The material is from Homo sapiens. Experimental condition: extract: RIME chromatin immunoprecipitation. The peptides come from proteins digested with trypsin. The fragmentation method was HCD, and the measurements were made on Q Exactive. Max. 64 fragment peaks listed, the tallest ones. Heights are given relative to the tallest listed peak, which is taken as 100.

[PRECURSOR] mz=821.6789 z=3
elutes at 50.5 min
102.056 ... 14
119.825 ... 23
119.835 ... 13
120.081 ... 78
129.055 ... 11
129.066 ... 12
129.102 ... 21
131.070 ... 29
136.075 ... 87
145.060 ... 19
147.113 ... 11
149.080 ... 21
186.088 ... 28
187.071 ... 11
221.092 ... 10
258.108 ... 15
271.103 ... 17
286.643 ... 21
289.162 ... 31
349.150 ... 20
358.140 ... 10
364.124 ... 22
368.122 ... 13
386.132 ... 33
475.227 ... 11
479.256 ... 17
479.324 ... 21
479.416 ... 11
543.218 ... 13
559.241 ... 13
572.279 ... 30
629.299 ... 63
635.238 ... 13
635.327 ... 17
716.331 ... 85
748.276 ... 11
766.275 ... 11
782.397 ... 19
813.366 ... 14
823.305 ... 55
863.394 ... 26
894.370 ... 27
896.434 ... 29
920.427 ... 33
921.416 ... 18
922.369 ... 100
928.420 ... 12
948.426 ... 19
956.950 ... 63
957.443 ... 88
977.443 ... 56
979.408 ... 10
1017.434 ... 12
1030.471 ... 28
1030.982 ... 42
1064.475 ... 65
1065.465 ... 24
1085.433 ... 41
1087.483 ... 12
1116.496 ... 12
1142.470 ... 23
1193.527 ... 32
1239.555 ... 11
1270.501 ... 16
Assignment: (pyro)-QDHPSSMGVYGQESGGFSGPGENR (confidence 99%)
Mods: cyclisation to pyroglutamate on the N-terminus
Formula: C102H147N31O39S
Theoretical neutral mass: 2462.0193 Da
Mass error: -1.8 ppm
Backbone bonds with an ion: 17 of 23
Protein: RNA-binding protein EWS (EWSR1, Q01844)
Protein positions: 269-292
Protein's organism: Homo sapiens
Stretches of unproven order: Q1-H3, P4-S6, G21-E22, N23-R24
Peak labels:
  102.056 imm E
  120.081 imm F
  136.075 imm Y
  145.060 int. SG
  186.088 int. GQ
  187.071 int. GE
  221.092 int. YG
  258.108 int. QE
  286.643 y5^2+
  289.162 y2
  349.150 int. YGQ
  364.124 b3
  475.227 y4
  543.218 b10^2+
  572.279 y5
  629.299 y6
  635.238 b6
  716.331 y7
  748.276 b7-18
  766.275 b7
  823.305 b8
  863.394 y8
  894.370 a9
  920.427 y9
  922.369 b9
  977.443 y10
  1064.475 y11
  1085.433 b10
  1142.470 b11
  1193.527 y12
  1270.501 b12